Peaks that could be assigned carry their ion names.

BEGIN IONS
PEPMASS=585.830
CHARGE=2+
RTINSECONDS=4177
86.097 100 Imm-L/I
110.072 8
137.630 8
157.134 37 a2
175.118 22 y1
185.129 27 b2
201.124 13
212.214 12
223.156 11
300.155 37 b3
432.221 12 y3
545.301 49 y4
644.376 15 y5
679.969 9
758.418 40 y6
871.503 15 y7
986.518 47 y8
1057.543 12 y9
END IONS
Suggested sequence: LADLNVLQER (confident, 99%)
Elemental formula: C50H87N15O17 | Explained intensity: 87% | Bond coverage: 8 of 9 | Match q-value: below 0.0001 | Neutral mass: 1169.645 Da

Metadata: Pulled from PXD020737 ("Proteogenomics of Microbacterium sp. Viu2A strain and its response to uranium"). Organism: Microbacterium sp. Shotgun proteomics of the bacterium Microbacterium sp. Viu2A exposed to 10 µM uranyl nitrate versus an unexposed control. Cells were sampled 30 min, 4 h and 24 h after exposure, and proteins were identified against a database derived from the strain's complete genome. Conditions of this sample: strain: Viu2A. Digestion protease: trypsin. Acquired on Q Exactive HF.